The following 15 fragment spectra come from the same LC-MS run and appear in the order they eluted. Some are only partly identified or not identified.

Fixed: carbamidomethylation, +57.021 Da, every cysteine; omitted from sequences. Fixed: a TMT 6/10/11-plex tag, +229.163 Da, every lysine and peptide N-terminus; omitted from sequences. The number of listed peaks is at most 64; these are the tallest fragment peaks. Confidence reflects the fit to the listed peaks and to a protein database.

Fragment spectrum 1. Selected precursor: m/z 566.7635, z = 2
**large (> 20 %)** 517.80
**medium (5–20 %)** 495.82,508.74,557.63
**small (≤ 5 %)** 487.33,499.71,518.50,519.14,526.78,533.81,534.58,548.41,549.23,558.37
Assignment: STS[Phospho]STGQR - outside chance, 20%; alternatively S[Phospho]TSSTGQR - outside chance, 20%; alternatively ST[Phospho]SSTGQR - outside chance, 10%
These differ only in where the modification sits.
Labelled peaks (best match):
b3-H3PO4	487.33
prec-H3PO4(2+)	517.80
y5	548.41

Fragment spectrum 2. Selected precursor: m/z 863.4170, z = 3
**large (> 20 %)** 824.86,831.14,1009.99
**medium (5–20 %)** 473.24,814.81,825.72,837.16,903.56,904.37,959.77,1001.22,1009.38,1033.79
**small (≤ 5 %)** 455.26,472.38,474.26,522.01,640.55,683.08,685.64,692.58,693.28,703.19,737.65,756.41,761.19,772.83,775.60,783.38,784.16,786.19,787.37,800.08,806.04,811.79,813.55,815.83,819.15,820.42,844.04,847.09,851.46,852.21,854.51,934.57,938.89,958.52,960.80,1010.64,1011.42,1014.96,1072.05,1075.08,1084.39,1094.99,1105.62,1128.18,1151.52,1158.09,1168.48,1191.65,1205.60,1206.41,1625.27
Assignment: SSS[Phospho]PDKNEGSQSANTIGAGSR - favoured, 75%; alternatively SS[Phospho]SPDKNEGSQSANTIGAGSR - outside chance, 10%; alternatively S[Phospho]SSPDKNEGSQSANTIGAGSR - outside chance, 5%
These differ only in where the modification sits.
Protein's organism: Mus musculus
Labelled peaks (best match):
b3-H3PO4	473.24
b3-H3PO4 isotope	474.26
b6-H3PO4(2+)	522.01
y8	775.60
b5	783.38
prec-H3PO4(3+)	831.14
y16(2+)	903.56
y18(2+)	1009.99
b15(2+)	1014.96
y13	1205.60
y13 isotope	1206.41

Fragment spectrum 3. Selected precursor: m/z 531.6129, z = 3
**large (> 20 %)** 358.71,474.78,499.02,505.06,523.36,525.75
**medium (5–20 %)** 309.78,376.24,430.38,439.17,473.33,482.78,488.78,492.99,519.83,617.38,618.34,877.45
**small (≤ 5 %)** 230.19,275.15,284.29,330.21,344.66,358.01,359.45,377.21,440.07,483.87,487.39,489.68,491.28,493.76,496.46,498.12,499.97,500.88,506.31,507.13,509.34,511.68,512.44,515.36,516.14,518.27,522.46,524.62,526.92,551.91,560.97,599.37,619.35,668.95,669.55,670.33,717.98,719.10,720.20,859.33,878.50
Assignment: YRS[Phospho]PYSGPK - secure, 98%
PTMs: phosphorylation on S3; Calculated monoisotopic mass: 1591.8165 Da; Precursor mass error: +0.2 ppm; Explained intensity: 54%; Bonds covered: 4 of 8; Protein's organism: Mus musculus
Labelled peaks:
y1	376.24
y1 isotope	377.21
y6-H2O(2+)	430.38
y6(2+)	439.17
y2	473.33
b5(2+)	488.78
prec-H3PO4(3+)	499.02
b7-H3PO4(2+)	511.68
prec-H2O(3+)	525.75
y4-H2O	599.37
y4	617.38
b3-H3PO4	618.34
b3-H3PO4 isotope	619.35
y6	877.45

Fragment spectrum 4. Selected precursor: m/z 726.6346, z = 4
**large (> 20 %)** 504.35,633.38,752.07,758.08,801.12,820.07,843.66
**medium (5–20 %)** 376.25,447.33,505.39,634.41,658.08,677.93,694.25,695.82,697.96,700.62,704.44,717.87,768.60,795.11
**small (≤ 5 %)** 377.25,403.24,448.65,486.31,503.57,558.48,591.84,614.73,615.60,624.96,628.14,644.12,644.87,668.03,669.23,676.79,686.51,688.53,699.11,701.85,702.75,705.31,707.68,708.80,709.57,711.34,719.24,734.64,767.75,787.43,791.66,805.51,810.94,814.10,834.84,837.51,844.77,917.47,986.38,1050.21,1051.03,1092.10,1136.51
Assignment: SKKES[Phospho]GEGAEAEGATAEGAK - uncertain, 50%; alternatively S[Phospho]KKESGEGAEAEGATAEGAK - uncertain, 45%
These differ only in where the modification sits.
Protein's organism: Mus musculus
Labelled peaks (best match):
y1	376.25
y1 isotope	377.25
y2	447.33
y3	504.35
y3 isotope	505.39
b5-H3PO4(2+)	615.60
y4	633.38
y4 isotope	634.41
y13(2+)	695.82
b14(3+)	700.62
y5	704.44
y5 isotope	705.31
b17(3+)	801.12
y6	805.51
b18(3+)	820.07
b19(3+)	843.66
b14(2+)	1050.21

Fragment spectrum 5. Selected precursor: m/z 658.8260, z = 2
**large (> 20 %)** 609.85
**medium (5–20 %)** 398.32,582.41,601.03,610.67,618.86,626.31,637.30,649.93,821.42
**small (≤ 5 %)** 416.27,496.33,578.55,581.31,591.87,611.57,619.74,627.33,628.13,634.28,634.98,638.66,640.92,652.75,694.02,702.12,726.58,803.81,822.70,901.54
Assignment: VS[Phospho]PSPTTYR - uncertain, 50%; alternatively VSPS[Phospho]PTTYR - outside chance, 35%
These differ only in where the modification sits.
Protein's organism: Mus musculus
Labelled peaks (best match):
b2-H3PO4	398.32
b4-H3PO4	582.41
prec-H3PO4(2+)	609.85
y5	637.30
prec-H2O(2+)	649.93
y7	821.42

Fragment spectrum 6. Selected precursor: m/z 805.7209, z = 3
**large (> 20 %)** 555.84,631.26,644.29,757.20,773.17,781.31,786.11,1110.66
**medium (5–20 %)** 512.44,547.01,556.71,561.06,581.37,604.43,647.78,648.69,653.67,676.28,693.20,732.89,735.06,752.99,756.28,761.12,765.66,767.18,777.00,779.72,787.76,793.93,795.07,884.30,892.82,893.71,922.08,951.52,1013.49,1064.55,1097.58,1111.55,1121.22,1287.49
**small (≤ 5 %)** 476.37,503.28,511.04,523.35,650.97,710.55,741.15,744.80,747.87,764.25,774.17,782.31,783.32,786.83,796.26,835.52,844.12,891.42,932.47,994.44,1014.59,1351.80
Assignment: QS[Phospho]SHSDLGPSPPTALPSSANR - outside chance, 30%; alternatively QSS[Phospho]HSDLGPSPPTALPSSANR - outside chance, 30%; alternatively QSSHS[Phospho]DLGPSPPTALPSSANR - outside chance, 25%
These differ only in where the modification sits.
Protein's organism: Mus musculus
Labelled peaks (best match):
b8-H3PO4(2+)	512.44
y11(2+)	555.84
b10-H3PO4(2+)	604.43
y6	631.26
b10-H2O(2+)	644.29
y13(2+)	647.78
y14(2+)	676.28
y15(2+)	732.89
prec-H3PO4(3+)	773.17
y16-H2O(2+)	781.31
b15-H3PO4(2+)	844.12
b15-H2O(2+) or b15-NH3(2+)	884.30
b15(2+) or b16-H3PO4(2+)	892.82
b6	951.52
y10	1013.49
y10 isotope	1014.59
y11	1110.66
y11 isotope	1111.55
b20(2+)	1121.22
b10-H2O	1287.49
y14	1351.80

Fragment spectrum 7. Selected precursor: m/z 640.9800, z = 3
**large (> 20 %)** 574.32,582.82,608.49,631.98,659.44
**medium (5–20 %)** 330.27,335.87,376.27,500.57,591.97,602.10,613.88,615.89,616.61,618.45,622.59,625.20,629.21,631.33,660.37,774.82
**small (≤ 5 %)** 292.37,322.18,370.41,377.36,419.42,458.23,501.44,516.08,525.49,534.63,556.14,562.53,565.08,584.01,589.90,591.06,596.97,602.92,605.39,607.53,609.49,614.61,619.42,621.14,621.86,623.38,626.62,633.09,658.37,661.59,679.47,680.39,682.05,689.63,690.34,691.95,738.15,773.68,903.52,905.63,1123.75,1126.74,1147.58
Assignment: RQS[Phospho]SSYEDPWK - uncertain, 55%; alternatively RQSS[Phospho]SYEDPWK - outside chance, 30%; alternatively RQSSS[Phospho]YEDPWK - outside chance, 10%
These differ only in where the modification sits.
Protein's organism: Mus musculus
Labelled peaks (best match):
b3-H3PO4(2+)	292.37
y3(2+)	330.27
b4-H3PO4(2+)	335.87
y1	376.27
y1 isotope	377.36
y2	562.53
b7(2+)	574.32
b8-H3PO4(2+)	582.82
prec-H3PO4(3+)	608.49
b9-H3PO4(2+)	631.33
b8(2+)	631.98
y3	659.44
y3 isotope	660.37
b9(2+)	680.39
y5	903.52

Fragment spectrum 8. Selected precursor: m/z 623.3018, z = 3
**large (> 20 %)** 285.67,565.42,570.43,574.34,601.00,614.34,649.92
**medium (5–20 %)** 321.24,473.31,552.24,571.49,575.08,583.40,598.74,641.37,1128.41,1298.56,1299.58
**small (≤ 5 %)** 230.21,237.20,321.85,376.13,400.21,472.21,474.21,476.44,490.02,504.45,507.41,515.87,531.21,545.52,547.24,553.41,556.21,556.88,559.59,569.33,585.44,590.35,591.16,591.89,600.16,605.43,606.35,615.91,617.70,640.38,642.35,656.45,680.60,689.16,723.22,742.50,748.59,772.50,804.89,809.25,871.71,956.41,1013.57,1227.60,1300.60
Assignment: DMS[Phospho]PSEGDVAPPK - favoured, 65%; alternatively DMSPS[Phospho]EGDVAPPK - outside chance, 30%
These differ only in where the modification sits.
Protein's organism: Mus musculus
Labelled peaks (best match):
y3(2+)	285.67
y4(2+)	321.24
y1	376.13
y2	473.31
y2 isotope	474.21
y3-H2O	552.24
y3-H2O isotope	553.41
y3	570.43
y3 isotope	571.49
b10-H3PO4(2+)	601.00
b9(2+)	614.34
y4	641.37
b10(2+)	649.92
b6	956.41
b8	1128.41
b10	1298.56
b10 isotope	1299.58

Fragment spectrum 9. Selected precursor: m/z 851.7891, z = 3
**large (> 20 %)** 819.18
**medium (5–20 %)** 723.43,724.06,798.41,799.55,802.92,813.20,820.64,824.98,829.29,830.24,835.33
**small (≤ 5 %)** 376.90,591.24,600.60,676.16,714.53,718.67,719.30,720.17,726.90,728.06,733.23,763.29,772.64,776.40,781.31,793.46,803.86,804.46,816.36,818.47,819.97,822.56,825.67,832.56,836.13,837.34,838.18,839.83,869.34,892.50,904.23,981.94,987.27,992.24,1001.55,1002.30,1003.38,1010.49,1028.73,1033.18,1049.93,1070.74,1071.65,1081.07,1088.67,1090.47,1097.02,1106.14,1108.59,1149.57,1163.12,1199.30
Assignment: LGTGGGGS[Phospho]PDKSPSAQELK - probable, 95%
PTMs: phosphorylation on S8; Calculated monoisotopic mass: 2552.3456 Da; Precursor mass error: -0.0 ppm; Explained intensity: 50%; Bonds covered: 7 of 18; Protein's organism: Mus musculus
Labelled peaks:
y9(2+)	723.43
b12-H3PO4(2+)	728.06
y10(2+)	781.31
b8-H3PO4	798.41
prec-H3PO4(3+)	819.18
b13(2+)	825.67
y11(2+)	829.29
y7	1001.55
b17(2+)	1033.18
y8	1088.67
b10	1108.59

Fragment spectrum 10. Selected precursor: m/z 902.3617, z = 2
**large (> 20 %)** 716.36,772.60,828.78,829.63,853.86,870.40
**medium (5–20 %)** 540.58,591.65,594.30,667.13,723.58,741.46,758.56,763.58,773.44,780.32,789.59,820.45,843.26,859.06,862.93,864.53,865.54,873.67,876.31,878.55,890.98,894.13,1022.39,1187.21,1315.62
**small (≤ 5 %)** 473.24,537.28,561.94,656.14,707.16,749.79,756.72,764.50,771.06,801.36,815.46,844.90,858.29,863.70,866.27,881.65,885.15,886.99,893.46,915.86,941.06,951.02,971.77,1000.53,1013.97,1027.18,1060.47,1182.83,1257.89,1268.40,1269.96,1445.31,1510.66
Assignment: SGYHDDS[Phospho]DEDLLE - uncertain, 60%; alternatively S[Phospho]GYHDDSDEDLLE - outside chance, 35%
These differ only in where the modification sits.
Protein's organism: Mus musculus
Labelled peaks (best match):
b3	537.28
b10-H3PO4(2+) or y11-H3PO4(2+)	667.13
b11-H3PO4(2+)	723.58
b11(2+)	772.60
b12-H3PO4(2+)	780.32
b5	789.59
b12(2+)	828.78
prec-H3PO4(2+)	853.86
prec-H2O(2+)	893.46
b9	1315.62

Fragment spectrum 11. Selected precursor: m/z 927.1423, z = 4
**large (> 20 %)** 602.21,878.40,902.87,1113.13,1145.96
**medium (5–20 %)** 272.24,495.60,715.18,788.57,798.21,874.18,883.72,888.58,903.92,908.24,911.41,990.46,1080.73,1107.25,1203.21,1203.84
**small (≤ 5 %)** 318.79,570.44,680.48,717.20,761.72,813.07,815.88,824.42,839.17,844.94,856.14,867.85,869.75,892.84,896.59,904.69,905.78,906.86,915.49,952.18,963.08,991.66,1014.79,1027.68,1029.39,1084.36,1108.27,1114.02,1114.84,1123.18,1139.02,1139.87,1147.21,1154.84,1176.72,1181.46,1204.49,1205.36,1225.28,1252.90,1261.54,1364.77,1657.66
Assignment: VQIPVSHPDPEPVS[Phospho]DNEDDS[Phospho]YDEEVHDPR - uncertain, 55%; alternatively VQIPVSHPDPEPVS[Phospho]DNEDDSY[Phospho]DEEVHDPR - outside chance, 20%; alternatively VQIPVSHPDPEPVSDNEDDS[Phospho]Y[Phospho]DEEVHDPR - outside chance, 15%
These differ only in where the modification sits.
Protein's organism: Mus musculus
Labelled peaks (best match):
y2	272.24
b3	570.44
b9(2+)	602.21
b11(2+)	715.18
b13(2+)	813.07
b14(2+)	896.59
prec-H3PO4(4+)	902.87
b7	990.46
b7 isotope	991.66
b18-H3PO4(2+)	1084.36
b26(3+)	1107.25
b27-H3PO4(3+)	1113.13
b27(3+)	1145.96
y19-H3PO4(2+)	1154.84
b20-H3PO4(2+)	1225.28

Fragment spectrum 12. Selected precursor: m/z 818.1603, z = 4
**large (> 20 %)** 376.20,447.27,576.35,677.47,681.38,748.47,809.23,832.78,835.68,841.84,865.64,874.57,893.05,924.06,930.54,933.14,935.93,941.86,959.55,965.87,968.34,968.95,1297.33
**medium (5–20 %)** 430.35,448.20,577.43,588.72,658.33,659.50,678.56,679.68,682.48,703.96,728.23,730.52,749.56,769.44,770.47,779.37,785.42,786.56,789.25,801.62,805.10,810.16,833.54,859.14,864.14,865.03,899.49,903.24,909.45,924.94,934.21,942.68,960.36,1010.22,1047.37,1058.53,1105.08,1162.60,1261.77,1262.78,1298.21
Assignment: TVPAT[Phospho]PPRTGS[Phospho]PLTVATGNDQAATEAK - favoured, 75%; alternatively T[Phospho]VPATPPRTGS[Phospho]PLTVATGNDQAATEAK - outside chance, 5%; alternatively TVPAT[Phospho]PPRT[Phospho]GSPLTVATGNDQAATEAK - outside chance, 5%; alternatively TVPATPPRT[Phospho]GS[Phospho]PLTVATGNDQAATEAK - outside chance, 5%
These differ only in where the modification sits.
Protein's organism: Mus musculus
Labelled peaks (best match):
y1	376.20
b2	430.35
y2	447.27
y2 isotope	448.20
y3	576.35
y3 isotope	577.43
y9(2+)	588.72
y4-H2O	659.50
y4	677.47
y4 isotope	678.56
b5-H3PO4	681.38
b5-H3PO4 isotope	682.48
y5-H2O	730.52
y5	748.47
y5 isotope	749.56
b5	779.37
b14-H2O(2+)	874.57
y16-H2O(2+)	899.49
b15-H2O(2+)	924.06
y7-NH3	930.54
b15(2+)	933.14
b16-H2O(2+)	959.55
b16(2+)	968.95
b17-H2O(2+)	1010.22
b18(2+)	1047.37
b22(2+)	1261.77
b23(2+)	1297.33

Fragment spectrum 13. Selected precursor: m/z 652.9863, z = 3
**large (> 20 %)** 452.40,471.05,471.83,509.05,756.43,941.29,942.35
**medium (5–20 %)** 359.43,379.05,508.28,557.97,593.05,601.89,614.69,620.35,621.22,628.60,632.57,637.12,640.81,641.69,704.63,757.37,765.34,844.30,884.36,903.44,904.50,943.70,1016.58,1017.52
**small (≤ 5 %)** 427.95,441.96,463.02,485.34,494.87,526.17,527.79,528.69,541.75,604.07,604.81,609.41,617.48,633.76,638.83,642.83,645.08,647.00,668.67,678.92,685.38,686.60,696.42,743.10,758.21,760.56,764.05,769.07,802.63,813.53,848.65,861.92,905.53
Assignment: LSSPAAFLPACSS[Phospho]PSR - probable, 85%; alternatively LSSPAAFLPACSSPS[Phospho]R - outside chance, 10%
These differ only in where the modification sits.
PTMs: phosphorylation on S13; Calculated monoisotopic mass: 1955.9379 Da; Precursor mass error: -0.4 ppm; Explained intensity: 58%; Bonds covered: 6 of 15; Protein's organism: Mus musculus
Labelled peaks (best match):
b7(2+)	452.40
y8(2+)	471.05
b8(2+)	509.05
y4	526.17
y9(2+)	527.79
y11(2+)	637.12
b5	685.38
b6	756.43
y7	844.30
b7	903.44
y8	941.29
y8 isotope	942.35
b8	1016.58
b8 isotope	1017.52

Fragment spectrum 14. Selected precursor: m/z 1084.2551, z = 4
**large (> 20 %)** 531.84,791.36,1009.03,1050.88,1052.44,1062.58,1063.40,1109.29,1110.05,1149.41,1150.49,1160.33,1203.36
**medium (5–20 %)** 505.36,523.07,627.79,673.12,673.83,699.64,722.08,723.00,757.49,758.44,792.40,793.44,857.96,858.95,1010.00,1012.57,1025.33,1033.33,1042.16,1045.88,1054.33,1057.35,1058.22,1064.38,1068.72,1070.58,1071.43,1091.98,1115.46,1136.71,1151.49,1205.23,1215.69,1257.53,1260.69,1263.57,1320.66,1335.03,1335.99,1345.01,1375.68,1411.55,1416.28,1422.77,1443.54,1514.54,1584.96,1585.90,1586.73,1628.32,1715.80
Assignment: APS[Phospho]PEPPTEEVAAETNSTPDDLEAQDALSPETTEEK - probable, 85%
PTMs: phosphorylation on S3; Calculated monoisotopic mass: 4332.9940 Da; Precursor mass error: -0.6 ppm; Explained intensity: 37%; Bonds covered: 10 of 35; Protein's organism: Mus musculus
Labelled peaks:
y2	505.36
y7(2+)	531.84
b5	791.36
b5 isotope	792.40
b17(2+)	1009.03
y7	1062.58
y7 isotope	1063.40
y18(2+)	1109.29
y8	1149.41
y20(2+)	1203.36
b9	1215.69
b11 or b25(2+)	1443.54
b12	1514.54
b13	1585.90
b13 isotope	1586.73

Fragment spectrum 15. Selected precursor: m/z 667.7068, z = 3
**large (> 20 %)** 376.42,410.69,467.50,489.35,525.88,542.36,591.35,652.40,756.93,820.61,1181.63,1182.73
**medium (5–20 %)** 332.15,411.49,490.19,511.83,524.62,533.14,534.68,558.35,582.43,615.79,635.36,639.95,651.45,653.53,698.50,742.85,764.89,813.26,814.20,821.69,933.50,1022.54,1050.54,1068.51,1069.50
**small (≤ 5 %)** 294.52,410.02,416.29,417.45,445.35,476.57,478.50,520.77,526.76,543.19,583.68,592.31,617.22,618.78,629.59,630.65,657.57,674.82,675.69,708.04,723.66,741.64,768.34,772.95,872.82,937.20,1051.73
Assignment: SVSTS[Phospho]PSILPAYLK - favoured, 65%; alternatively SVS[Phospho]TSPSILPAYLK - outside chance, 20%; alternatively SVST[Phospho]SPSILPAYLK - outside chance, 15%
These differ only in where the modification sits.
Protein's organism: Mus musculus
Labelled peaks (best match):
y1	376.42
y5(2+)	410.69
b2	416.29
y6(2+)	467.50
y2	489.35
y2 isotope	490.19
b8-H2O(2+)	525.88
b8(2+)	534.68
b9-H3PO4(2+)	542.36
b9(2+)	591.35
y9(2+)	615.79
b10(2+)	639.95
y3	652.40
y3 isotope	653.53
b12-H3PO4(2+)	708.04
b12(2+)	756.93
b13(2+)	813.26
y5	820.61
y5 isotope	821.69
y6	933.50
b8-H2O	1050.54
b8-H2O isotope	1051.73
b8	1068.51
b8 isotope	1069.50
b9	1181.63
b9 isotope	1182.73

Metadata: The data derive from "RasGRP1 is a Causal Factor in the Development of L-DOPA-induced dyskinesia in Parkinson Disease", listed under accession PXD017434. The sample was prepared from Mus musculus. Sample details: material: striatum; treatment: L-DOPA; extract: phosphopeptide enrichment (Fe-NTA). Peptides were generated by digestion with trypsin. Peptides were fragmented with CID and the spectra were recorded on Orbitrap Fusion. Expect fragment mass errors of up to 0.5 m/z.